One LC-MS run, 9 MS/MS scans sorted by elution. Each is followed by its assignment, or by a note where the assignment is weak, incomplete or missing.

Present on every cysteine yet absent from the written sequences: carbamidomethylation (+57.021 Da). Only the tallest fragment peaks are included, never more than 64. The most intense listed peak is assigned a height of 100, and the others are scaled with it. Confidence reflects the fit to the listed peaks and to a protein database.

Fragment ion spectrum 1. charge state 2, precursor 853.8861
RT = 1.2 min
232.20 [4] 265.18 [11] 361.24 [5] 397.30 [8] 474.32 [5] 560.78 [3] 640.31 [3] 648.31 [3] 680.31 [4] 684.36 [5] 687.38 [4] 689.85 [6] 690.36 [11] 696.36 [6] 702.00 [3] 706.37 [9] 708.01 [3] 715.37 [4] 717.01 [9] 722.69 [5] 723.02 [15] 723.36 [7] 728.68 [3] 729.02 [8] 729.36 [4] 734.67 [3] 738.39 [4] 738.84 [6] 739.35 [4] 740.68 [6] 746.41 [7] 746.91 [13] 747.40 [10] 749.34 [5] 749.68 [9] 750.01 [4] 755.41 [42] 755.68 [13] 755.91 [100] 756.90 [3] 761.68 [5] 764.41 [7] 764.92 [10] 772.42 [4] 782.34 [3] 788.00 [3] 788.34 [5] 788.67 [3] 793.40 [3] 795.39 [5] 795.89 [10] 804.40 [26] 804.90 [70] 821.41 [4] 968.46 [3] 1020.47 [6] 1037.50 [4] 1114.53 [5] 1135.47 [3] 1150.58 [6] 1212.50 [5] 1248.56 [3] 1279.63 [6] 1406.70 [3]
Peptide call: K(+4)VELS(ph)ES(ph)EEDK(+4)GGK(+4), probability 0.85
Calculated mass: 1705.7602 Da
Cleavages seen: 5 of 13
Organism: Homo sapiens
Residues whose order the peaks leave open: K1-V2, S5-D10, G12-K14
Identified fragments:
232.20 [4][b2] 265.18 [11][y3] 361.24 [5][b3] 397.30 [8][y4] 474.32 [5][b4] 560.78 [3][?] 640.31 [3][?] 648.31 [3][?] 680.31 [4][?] 684.36 [5][?] 687.38 [4][?] 689.85 [6][?] 690.36 [11][?] 696.36 [6][?] 702.00 [3][?] 706.37 [9][?] 708.01 [3][?] 715.37 [4][?] 717.01 [9][?] 722.69 [5][?] 723.02 [15][?] 723.36 [7][?] 728.68 [3][?] 729.02 [8][?] 729.36 [4][?] 734.67 [3][?] 738.39 [4][?] 738.84 [6][y13-H3PO4 2+] 739.35 [4][?] 740.68 [6][?] 746.41 [7][?] 746.91 [13][?] 747.40 [10][?] 749.34 [5][?] 749.68 [9][?] 750.01 [4][?] 755.41 [42][?] 755.68 [13][?] 755.91 [100][?] 756.90 [3][?] 761.68 [5][?] 764.41 [7][?] 764.92 [10][?] 772.42 [4][?] 782.34 [3][?] 788.00 [3][?] 788.34 [5][?] 788.67 [3][?] 793.40 [3][?] 795.39 [5][?] 795.89 [10][?] 804.40 [26][?] 804.90 [70][parent-H3PO4 2+] 821.41 [4][?] 968.46 [3][?] 1020.47 [6][?] 1037.50 [4][?] 1114.53 [5][?] 1135.47 [3][y10-H3PO4] 1150.58 [6][?] 1212.50 [5][b10-H3PO4] 1248.56 [3][y11-H3PO4] 1279.63 [6][?] 1406.70 [3][?]

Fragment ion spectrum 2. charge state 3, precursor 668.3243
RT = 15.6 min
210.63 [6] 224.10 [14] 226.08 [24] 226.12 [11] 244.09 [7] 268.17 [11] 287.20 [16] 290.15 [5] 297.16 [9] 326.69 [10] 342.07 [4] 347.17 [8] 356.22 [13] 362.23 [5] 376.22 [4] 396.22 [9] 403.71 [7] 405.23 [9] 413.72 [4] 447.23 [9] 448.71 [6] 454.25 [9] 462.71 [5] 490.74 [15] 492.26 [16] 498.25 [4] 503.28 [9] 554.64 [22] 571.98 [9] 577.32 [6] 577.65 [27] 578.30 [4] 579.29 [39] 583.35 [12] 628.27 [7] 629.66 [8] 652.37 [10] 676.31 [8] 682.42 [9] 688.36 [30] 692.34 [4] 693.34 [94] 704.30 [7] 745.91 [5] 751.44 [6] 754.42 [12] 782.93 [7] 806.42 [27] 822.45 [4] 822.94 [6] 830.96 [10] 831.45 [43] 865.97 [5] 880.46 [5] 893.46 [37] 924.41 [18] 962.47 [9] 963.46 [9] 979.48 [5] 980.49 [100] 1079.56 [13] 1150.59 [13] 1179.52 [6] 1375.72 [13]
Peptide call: SSS(ph)PGK(+4)PQAVSSLNSSHSR(+6), probability 0.95
Calculated mass: 2001.9514 Da
Cleavages seen: 14 of 18
Organism: Homo sapiens
Residues whose order the peaks leave open: S1-S3, P7-Q8, S18-R19
Identified fragments:
210.63 [6][?] 224.10 [14][?] 226.08 [24][?] 226.12 [11][int PQ] 244.09 [7][b3-H3PO4] 268.17 [11][y2] 287.20 [16][int PGK(+4)] 290.15 [5][y5 2+] 297.16 [9][int PQA] 326.69 [10][?] 342.07 [4][b3] 347.17 [8][y6 2+] 356.22 [13][?] 362.23 [5][?] 376.22 [4][?] 396.22 [9][int PQAV] 403.71 [7][y7 2+] 405.23 [9][y3] 413.72 [4][b9-H3PO4 2+] 447.23 [9][y8 2+] 448.71 [6][?] 454.25 [9][?] 462.71 [5][b9 2+] 490.74 [15][y9 2+] 492.26 [16][y4] 498.25 [4][?] 503.28 [9][?] 554.64 [22][y16 3+] 571.98 [9][?] 577.32 [6][?] 577.65 [27][?] 578.30 [4][?] 579.29 [39][y5] 583.35 [12][int PGK(+4)PQA] 628.27 [7][b6] 629.66 [8][?] 652.37 [10][?] 676.31 [8][y6-NH3] 682.42 [9][?] 688.36 [30][y13 2+] 692.34 [4][?] 693.34 [94][y6] 704.30 [7][?] 745.91 [5][y14-NH3 2+] 751.44 [6][?] 754.42 [12][y14 2+] 782.93 [7][y15 2+] 806.42 [27][y7] 822.45 [4][y16-H2O 2+] 822.94 [6][y16-NH3 2+] 830.96 [10][?] 831.45 [43][y16 2+] 865.97 [5][y17-H3PO4 2+] 880.46 [5][?] 893.46 [37][y8] 924.41 [18][b9] 962.47 [9][y9-H2O] 963.46 [9][y9-NH3] 979.48 [5][?] 980.49 [100][y9] 1079.56 [13][y10] 1150.59 [13][y11] 1179.52 [6][b12-H2O] 1375.72 [13][y13]

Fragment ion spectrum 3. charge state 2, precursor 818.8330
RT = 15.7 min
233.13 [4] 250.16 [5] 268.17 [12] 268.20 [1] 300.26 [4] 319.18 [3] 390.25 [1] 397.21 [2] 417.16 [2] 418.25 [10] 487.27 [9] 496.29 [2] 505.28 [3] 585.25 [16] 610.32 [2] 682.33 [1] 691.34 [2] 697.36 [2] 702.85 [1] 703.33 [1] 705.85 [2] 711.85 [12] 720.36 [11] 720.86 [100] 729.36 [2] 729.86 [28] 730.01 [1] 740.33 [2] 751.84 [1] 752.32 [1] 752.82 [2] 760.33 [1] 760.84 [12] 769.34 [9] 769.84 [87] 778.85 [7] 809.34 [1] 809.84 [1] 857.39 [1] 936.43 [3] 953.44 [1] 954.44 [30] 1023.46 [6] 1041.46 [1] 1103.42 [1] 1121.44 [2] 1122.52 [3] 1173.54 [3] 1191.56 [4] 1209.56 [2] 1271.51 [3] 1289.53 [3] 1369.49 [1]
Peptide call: SR(+6)S(ph)VS(ph)PCSNVESR(+6), probability 0.90; or S(ph)R(+6)SVS(ph)PCSNVESR(+6), probability 0.10
Localization is not certain.
Calculated mass: 1635.6516 Da
Cleavages seen: 10 of 12
Organism: Homo sapiens
Residues whose order the peaks leave open: S1-R2, S12-R13
Identified fragments for the first candidate:
233.13 [4][b2-NH3] 250.16 [5][b2] 268.17 [12][y2] 268.20 [1][?] 300.26 [4][?] 319.18 [3][b3-H3PO4] 390.25 [1][?] 397.21 [2][y3] 417.16 [2][b3] 418.25 [10][b4-H3PO4] 487.27 [9][?] 496.29 [2][y4] 505.28 [3][?] 585.25 [16][b5-H3PO4] 610.32 [2][y5] 682.33 [1][?] 691.34 [2][?] 697.36 [2][y6] 702.85 [1][?] 703.33 [1][?] 705.85 [2][?] 711.85 [12][?] 720.36 [11][?] 720.86 [100][?] 729.36 [2][?] 729.86 [28][?] 730.01 [1][?] 740.33 [2][?] 751.84 [1][?] 752.32 [1][?] 752.82 [2][?] 760.33 [1][?] 760.84 [12][?] 769.34 [9][?] 769.84 [87][parent-H3PO4 2+] 778.85 [7][?] 809.34 [1][?] 809.84 [1][?] 857.39 [1][y7] 936.43 [3][y8-H2O] 953.44 [1][?] 954.44 [30][y8] 1023.46 [6][y9-H3PO4] 1041.46 [1][?] 1103.42 [1][y9-H2O] 1121.44 [2][y9] 1122.52 [3][y10-H3PO4] 1173.54 [3][?] 1191.56 [4][?] 1209.56 [2][?] 1271.51 [3][b11-H3PO4] 1289.53 [3][y11-H3PO4] 1369.49 [1][b11]

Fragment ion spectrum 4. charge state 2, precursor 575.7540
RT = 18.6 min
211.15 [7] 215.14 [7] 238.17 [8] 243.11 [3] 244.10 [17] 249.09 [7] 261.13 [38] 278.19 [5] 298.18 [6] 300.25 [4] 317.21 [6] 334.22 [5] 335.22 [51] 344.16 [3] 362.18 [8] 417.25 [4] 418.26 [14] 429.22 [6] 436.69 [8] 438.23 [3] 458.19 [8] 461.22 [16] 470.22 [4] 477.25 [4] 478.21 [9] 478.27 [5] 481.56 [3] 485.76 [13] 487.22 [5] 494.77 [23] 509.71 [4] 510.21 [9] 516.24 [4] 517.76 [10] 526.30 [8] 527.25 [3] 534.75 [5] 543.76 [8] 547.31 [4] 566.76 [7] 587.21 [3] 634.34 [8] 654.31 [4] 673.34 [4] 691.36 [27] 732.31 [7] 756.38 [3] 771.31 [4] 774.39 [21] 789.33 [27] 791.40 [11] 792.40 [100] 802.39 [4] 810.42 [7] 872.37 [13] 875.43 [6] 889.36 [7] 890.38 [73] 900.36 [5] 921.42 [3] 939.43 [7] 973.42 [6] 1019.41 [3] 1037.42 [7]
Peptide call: LM(ox)TGSET(ph)PSK(+4), probability 0.98
Calculated mass: 1149.4927 Da
Cleavages seen: 7 of 9
Organism: Homo sapiens
Residues whose order the peaks leave open: S5-E6, S9-K10
Identified fragments:
211.15 [7][?] 215.14 [7][?] 238.17 [8][y2] 243.11 [3][?] 244.10 [17][?] 249.09 [7][int M(ox)T] 261.13 [38][b2] 278.19 [5][?] 298.18 [6][b3-CH4SO] 300.25 [4][?] 317.21 [6][y3-H2O] 334.22 [5][?] 335.22 [51][y3] 344.16 [3][b3-H2O] 362.18 [8][b3] 417.25 [4][?] 418.26 [14][y4-H3PO4] 429.22 [6][?] 436.69 [8][y8-H2O 2+] 438.23 [3][?] 458.19 [8][?] 461.22 [16][?] 470.22 [4][y9-H3PO4 2+] 477.25 [4][?] 478.21 [9][?] 478.27 [5][?] 481.56 [3][?] 485.76 [13][?] 487.22 [5][?] 494.77 [23][?] 509.71 [4][?] 510.21 [9][y9-H2O 2+] 516.24 [4][y4] 517.76 [10][?] 526.30 [8][?] 527.25 [3][?] 534.75 [5][?] 543.76 [8][parent-CH4SO 2+] 547.31 [4][y5-H3PO4] 566.76 [7][parent-H2O 2+] 587.21 [3][?] 634.34 [8][y6-H3PO4] 654.31 [4][?] 673.34 [4][?] 691.36 [27][y7-H3PO4] 732.31 [7][y6] 756.38 [3][?] 771.31 [4][y7-H2O] 774.39 [21][?] 789.33 [27][y7] 791.40 [11][?] 792.40 [100][y8-H3PO4] 802.39 [4][?] 810.42 [7][?] 872.37 [13][y8-H2O] 875.43 [6][?] 889.36 [7][?] 890.38 [73][y8] 900.36 [5][?] 921.42 [3][?] 939.43 [7][y9-H3PO4] 973.42 [6][y9-CH4SO] 1019.41 [3][y9-H2O] 1037.42 [7][y9]

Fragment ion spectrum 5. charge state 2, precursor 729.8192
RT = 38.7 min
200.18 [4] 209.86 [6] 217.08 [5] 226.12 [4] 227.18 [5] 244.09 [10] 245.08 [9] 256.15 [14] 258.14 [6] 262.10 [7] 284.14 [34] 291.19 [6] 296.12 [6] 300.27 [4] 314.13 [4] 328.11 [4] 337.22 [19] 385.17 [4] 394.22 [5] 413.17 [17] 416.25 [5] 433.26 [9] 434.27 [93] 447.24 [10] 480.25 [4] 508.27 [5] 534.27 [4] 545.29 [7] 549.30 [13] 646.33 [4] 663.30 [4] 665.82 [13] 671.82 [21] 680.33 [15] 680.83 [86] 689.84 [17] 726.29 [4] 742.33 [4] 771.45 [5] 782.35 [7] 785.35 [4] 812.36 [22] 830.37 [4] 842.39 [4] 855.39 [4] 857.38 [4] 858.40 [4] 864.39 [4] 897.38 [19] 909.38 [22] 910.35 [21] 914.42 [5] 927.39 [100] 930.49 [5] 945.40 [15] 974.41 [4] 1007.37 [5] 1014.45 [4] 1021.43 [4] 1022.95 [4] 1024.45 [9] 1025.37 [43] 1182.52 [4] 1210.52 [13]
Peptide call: R(+6)QSS(ph)SYDDPWK(+4), probability 0.75; or R(+6)QS(ph)SSYDDPWK(+4), probability 0.20
Localization is not certain.
Organism: Homo sapiens
Identified fragments for the first candidate:
200.18 [4][?] 209.86 [6][?] 217.08 [5][?] 226.12 [4][?] 227.18 [5][?] 244.09 [10][?] 245.08 [9][?] 256.15 [14][int PW-CO] 258.14 [6][?] 262.10 [7][?] 284.14 [34][int PW] 291.19 [6][b2] 296.12 [6][?] 300.27 [4][?] 314.13 [4][?] 328.11 [4][int DDP] 337.22 [19][y2] 385.17 [4][?] 394.22 [5][?] 413.17 [17][?] 416.25 [5][?] 433.26 [9][?] 434.27 [93][y3] 447.24 [10][b4-H3PO4] 480.25 [4][?] 508.27 [5][?] 534.27 [4][b5-H3PO4] 545.29 [7][?] 549.30 [13][y4] 646.33 [4][?] 663.30 [4][?] 665.82 [13][?] 671.82 [21][?] 680.33 [15][?] 680.83 [86][parent-H3PO4 2+] 689.84 [17][?] 726.29 [4][?] 742.33 [4][?] 771.45 [5][?] 782.35 [7][?] 785.35 [4][?] 812.36 [22][b7-H3PO4] 830.37 [4][?] 842.39 [4][?] 855.39 [4][?] 857.38 [4][?] 858.40 [4][?] 864.39 [4][?] 897.38 [19][?] 909.38 [22][?] 910.35 [21][?] 914.42 [5][y7] 927.39 [100][b8-H3PO4] 930.49 [5][?] 945.40 [15][?] 974.41 [4][?] 1007.37 [5][?] 1014.45 [4][?] 1021.43 [4][?] 1022.95 [4][?] 1024.45 [9][?] 1025.37 [43][b8] 1182.52 [4][?] 1210.52 [13][b10-H3PO4]

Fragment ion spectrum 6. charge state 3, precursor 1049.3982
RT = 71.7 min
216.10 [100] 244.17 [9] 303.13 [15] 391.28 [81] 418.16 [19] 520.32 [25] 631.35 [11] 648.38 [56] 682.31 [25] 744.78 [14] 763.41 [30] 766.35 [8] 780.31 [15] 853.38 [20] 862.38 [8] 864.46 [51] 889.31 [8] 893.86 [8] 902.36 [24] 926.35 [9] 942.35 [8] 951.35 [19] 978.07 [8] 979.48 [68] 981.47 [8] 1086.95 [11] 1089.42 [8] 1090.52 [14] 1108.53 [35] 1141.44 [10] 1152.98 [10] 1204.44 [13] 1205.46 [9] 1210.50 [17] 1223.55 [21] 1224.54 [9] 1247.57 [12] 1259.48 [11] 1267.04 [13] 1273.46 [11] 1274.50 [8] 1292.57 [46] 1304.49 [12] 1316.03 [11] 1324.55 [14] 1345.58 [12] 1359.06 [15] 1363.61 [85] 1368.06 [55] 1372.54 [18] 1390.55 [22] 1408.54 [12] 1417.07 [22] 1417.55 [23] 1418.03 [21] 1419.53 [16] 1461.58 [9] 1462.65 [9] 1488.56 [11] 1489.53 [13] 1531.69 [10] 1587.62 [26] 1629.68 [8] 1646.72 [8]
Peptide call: SQSDLDDQHDYDS(ph)VAS(ph)DEDTDQEPLR(+6), probability 0.99
Calculated mass: 3145.1654 Da
Cleavages seen: 15 of 25
Organism: Homo sapiens
Residues whose order the peaks leave open: S1-Q2, L5-D10, Y11-D12, S13-V14, P24-R26
Identified fragments:
216.10 [100][b2] 244.17 [9][?] 303.13 [15][b3] 391.28 [81][y3] 418.16 [19][b4] 520.32 [25][y4] 631.35 [11][y5-NH3] 648.38 [56][y5] 682.31 [25][y12-H3PO4 2+] 744.78 [14][b13-H3PO4 2+] 763.41 [30][y6] 766.35 [8][?] 780.31 [15][?] 853.38 [20][?] 862.38 [8][?] 864.46 [51][y7] 889.31 [8][?] 893.86 [8][?] 902.36 [24][?] 926.35 [9][?] 942.35 [8][?] 951.35 [19][?] 978.07 [8][?] 979.48 [68][y8] 981.47 [8][?] 1086.95 [11][?] 1089.42 [8][?] 1090.52 [14][y9-H2O] 1108.53 [35][y9] 1141.44 [10][b10] 1152.98 [10][?] 1204.44 [13][?] 1205.46 [9][?] 1210.50 [17][?] 1223.55 [21][y10] 1224.54 [9][?] 1247.57 [12][?] 1259.48 [11][y21-H3PO4 2+] 1267.04 [13][?] 1273.46 [11][?] 1274.50 [8][?] 1292.57 [46][y11-H3PO4] 1304.49 [12][?] 1316.03 [11][y22-H3PO4 2+] 1324.55 [14][?] 1345.58 [12][?] 1359.06 [15][?] 1363.61 [85][y12-H3PO4] 1368.06 [55][?] 1372.54 [18][y11-H2O] 1390.55 [22][y11] 1408.54 [12][?] 1417.07 [22][?] 1417.55 [23][?] 1418.03 [21][?] 1419.53 [16][b12] 1461.58 [9][y12] 1462.65 [9][?] 1488.56 [11][b13-H3PO4] 1489.53 [13][?] 1531.69 [10][?] 1587.62 [26][b14-H3PO4] 1629.68 [8][y14-H3PO4] 1646.72 [8][?]

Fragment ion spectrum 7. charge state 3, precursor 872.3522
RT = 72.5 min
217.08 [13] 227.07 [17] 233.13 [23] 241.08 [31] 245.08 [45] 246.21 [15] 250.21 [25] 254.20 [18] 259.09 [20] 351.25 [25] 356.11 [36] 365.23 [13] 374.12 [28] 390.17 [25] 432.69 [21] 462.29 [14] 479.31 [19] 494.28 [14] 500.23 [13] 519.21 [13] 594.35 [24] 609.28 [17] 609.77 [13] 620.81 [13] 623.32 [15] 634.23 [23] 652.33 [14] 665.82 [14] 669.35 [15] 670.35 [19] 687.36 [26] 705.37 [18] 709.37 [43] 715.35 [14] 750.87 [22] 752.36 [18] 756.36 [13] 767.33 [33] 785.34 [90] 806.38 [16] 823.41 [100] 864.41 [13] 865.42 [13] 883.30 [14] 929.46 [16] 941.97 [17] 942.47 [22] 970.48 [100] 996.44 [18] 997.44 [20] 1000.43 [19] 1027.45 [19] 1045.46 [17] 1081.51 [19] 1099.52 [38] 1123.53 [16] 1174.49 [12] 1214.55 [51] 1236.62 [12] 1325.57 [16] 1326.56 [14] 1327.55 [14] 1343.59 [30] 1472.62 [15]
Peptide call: K(+4)LSSS(ph)S(ph)EPYEEDEFNDDQSIK(+4), probability 0.20; or K(+4)LSS(ph)SS(ph)EPYEEDEFNDDQSIK(+4), probability 0.20; or K(+4)LS(ph)SSS(ph)EPYEEDEFNDDQSIK(+4), probability 0.20; or K(+4)LSS(ph)S(ph)SEPYEEDEFNDDQSIK(+4), probability 0.10
Localization is not certain.
Identified fragments for the first candidate:
217.08 [13][int ED-CO] 227.07 [17][int ED-H2O] 233.13 [23][?] 241.08 [31][int EE-H2O] 245.08 [45][int ED] 246.21 [15][b2] 250.21 [25][?] 254.20 [18][?] 259.09 [20][int EE] 351.25 [25][y3] 356.11 [36][int EED-H2O] 365.23 [13][?] 374.12 [28][int EED] 390.17 [25][int EPY] 432.69 [21][?] 462.29 [14][y4-NH3] 479.31 [19][y4] 494.28 [14][?] 500.23 [13][?] 519.21 [13][int EPYE] 594.35 [24][?] 609.28 [17][?] 609.77 [13][?] 620.81 [13][?] 623.32 [15][?] 634.23 [23][?] 652.33 [14][?] 665.82 [14][?] 669.35 [15][?] 670.35 [19][?] 687.36 [26][?] 705.37 [18][?] 709.37 [43][y6] 715.35 [14][?] 750.87 [22][?] 752.36 [18][?] 756.36 [13][?] 767.33 [33][?] 785.34 [90][b7-H3PO4] 806.38 [16][y7-NH3] 823.41 [100][y7] 864.41 [13][?] 865.42 [13][?] 883.30 [14][?] 929.46 [16][?] 941.97 [17][?] 942.47 [22][?] 970.48 [100][y8] 996.44 [18][?] 997.44 [20][?] 1000.43 [19][?] 1027.45 [19][?] 1045.46 [17][b9-H3PO4] 1081.51 [19][y9-H2O] 1099.52 [38][y9] 1123.53 [16][?] 1174.49 [12][b10-H3PO4] 1214.55 [51][y10] 1236.62 [12][?] 1325.57 [16][y11-H2O] 1326.56 [14][y11-NH3] 1327.55 [14][?] 1343.59 [30][y11] 1472.62 [15][y12]

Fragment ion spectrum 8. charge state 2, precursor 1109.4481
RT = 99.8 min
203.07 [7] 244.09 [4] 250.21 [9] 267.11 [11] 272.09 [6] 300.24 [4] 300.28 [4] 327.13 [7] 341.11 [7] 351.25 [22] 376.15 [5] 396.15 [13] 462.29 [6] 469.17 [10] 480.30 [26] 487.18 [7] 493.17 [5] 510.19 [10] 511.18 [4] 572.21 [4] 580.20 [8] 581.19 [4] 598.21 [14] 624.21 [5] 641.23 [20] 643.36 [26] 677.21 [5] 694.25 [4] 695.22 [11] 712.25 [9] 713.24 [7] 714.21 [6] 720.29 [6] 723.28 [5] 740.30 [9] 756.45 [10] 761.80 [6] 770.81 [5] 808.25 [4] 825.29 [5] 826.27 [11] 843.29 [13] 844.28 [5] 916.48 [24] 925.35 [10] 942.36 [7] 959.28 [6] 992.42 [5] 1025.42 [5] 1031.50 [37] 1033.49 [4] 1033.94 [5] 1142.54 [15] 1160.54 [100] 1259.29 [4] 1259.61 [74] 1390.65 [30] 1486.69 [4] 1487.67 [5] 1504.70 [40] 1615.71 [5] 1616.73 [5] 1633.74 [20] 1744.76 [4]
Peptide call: DSS(ph)SQENMVEDCLYETVK(+4), probability 0.65; or DSSS(ph)QENMVEDCLYETVK(+4), probability 0.25
Localization is not certain.
Organism: Homo sapiens
Identified fragments for the first candidate:
203.07 [7][b2] 244.09 [4][int EN] 250.21 [9][y2] 267.11 [11][?] 272.09 [6][b3-H3PO4] 300.24 [4][?] 300.28 [4][?] 327.13 [7][?] 341.11 [7][?] 351.25 [22][y3] 376.15 [5][?] 396.15 [13][?] 462.29 [6][y4-H2O] 469.17 [10][?] 480.30 [26][y4] 487.18 [7][b5-H3PO4] 493.17 [5][?] 510.19 [10][?] 511.18 [4][?] 572.21 [4][?] 580.20 [8][?] 581.19 [4][?] 598.21 [14][?] 624.21 [5][?] 641.23 [20][?] 643.36 [26][y5] 677.21 [5][?] 694.25 [4][?] 695.22 [11][?] 712.25 [9][?] 713.24 [7][?] 714.21 [6][b6] 720.29 [6][?] 723.28 [5][?] 740.30 [9][?] 756.45 [10][y6] 761.80 [6][?] 770.81 [5][?] 808.25 [4][?] 825.29 [5][?] 826.27 [11][?] 843.29 [13][?] 844.28 [5][?] 916.48 [24][y7] 925.35 [10][?] 942.36 [7][?] 959.28 [6][b8] 992.42 [5][?] 1025.42 [5][?] 1031.50 [37][y8] 1033.49 [4][?] 1033.94 [5][?] 1142.54 [15][y9-H2O] 1160.54 [100][y9] 1259.29 [4][?] 1259.61 [74][y10] 1390.65 [30][y11] 1486.69 [4][y12-H2O] 1487.67 [5][y12-NH3] 1504.70 [40][y12] 1615.71 [5][?] 1616.73 [5][y13-NH3] 1633.74 [20][y13] 1744.76 [4][y14-NH3]

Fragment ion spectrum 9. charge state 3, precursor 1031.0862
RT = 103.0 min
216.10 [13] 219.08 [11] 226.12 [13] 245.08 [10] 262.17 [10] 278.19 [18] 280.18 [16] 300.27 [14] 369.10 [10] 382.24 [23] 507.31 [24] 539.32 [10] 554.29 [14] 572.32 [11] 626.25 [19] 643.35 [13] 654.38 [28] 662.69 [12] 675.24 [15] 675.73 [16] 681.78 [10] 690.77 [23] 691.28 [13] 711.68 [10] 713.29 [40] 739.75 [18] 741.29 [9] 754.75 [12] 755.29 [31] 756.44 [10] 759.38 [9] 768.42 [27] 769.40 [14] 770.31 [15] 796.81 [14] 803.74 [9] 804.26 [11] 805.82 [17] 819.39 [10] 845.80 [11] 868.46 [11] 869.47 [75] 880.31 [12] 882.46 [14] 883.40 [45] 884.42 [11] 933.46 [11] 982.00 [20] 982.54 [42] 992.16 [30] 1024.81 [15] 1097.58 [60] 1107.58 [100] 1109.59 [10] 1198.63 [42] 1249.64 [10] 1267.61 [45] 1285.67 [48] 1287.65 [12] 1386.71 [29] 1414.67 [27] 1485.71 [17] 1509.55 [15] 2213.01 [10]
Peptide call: M(ox)ADHLEGLS(ph)S(ph)DDEETSTDITNFNLEK(+4), probability 0.99
Calculated mass: 3090.2240 Da
Cleavages seen: 14 of 25
Organism: Homo sapiens
Residues whose order the peaks leave open: M1-A2, D3-E6, S9-E14, N23-L24, E25-K26
Identified fragments:
216.10 [13][int TN] 219.08 [11][b2] 226.12 [13][?] 245.08 [10][int DE] 262.17 [10][y2-H2O] 278.19 [18][?] 280.18 [16][y2] 300.27 [14][?] 369.10 [10][?] 382.24 [23][?] 507.31 [24][y4] 539.32 [10][?] 554.29 [14][?] 572.32 [11][?] 626.25 [19][?] 643.35 [13][?] 654.38 [28][y5] 662.69 [12][?] 675.24 [15][b12-H3PO4 2+] 675.73 [16][?] 681.78 [10][?] 690.77 [23][?] 691.28 [13][?] 711.68 [10][?] 713.29 [40][b6] 739.75 [18][?] 741.29 [9][?] 754.75 [12][?] 755.29 [31][?] 756.44 [10][?] 759.38 [9][?] 768.42 [27][y6] 769.40 [14][?] 770.31 [15][b7] 796.81 [14][?] 803.74 [9][?] 804.26 [11][?] 805.82 [17][?] 819.39 [10][?] 845.80 [11][?] 868.46 [11][?] 869.47 [75][y7] 880.31 [12][?] 882.46 [14][?] 883.40 [45][b8] 884.42 [11][?] 933.46 [11][?] 982.00 [20][?] 982.54 [42][y8] 992.16 [30][?] 1024.81 [15][?] 1097.58 [60][y9] 1107.58 [100][?] 1109.59 [10][?] 1198.63 [42][y10] 1249.64 [10][?] 1267.61 [45][?] 1285.67 [48][y11] 1287.65 [12][?] 1386.71 [29][y12] 1414.67 [27][?] 1485.71 [17][?] 1509.55 [15][?] 2213.01 [10][?]

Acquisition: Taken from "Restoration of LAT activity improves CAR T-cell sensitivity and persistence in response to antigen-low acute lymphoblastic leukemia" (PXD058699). Derived from Homo sapiens. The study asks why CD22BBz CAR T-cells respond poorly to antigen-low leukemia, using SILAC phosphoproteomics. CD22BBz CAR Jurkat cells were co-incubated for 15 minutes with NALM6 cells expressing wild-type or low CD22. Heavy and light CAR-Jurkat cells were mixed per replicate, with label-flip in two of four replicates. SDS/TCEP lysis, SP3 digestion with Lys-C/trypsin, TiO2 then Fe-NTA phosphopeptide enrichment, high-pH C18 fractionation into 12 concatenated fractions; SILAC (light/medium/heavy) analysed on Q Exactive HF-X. Experimental condition: strain: Jurkat (CD22BBz CAR clone) co-incubated with NALM6; material: cells; time: 15 min co-incubation; extract: phosphopeptides (TiO2 and Fe-NTA enrichment); fraction: high pH fraction 5. Proteins were proteolysed with trypsin. Instrument and fragmentation method: Q Exactive HF-X, HCD.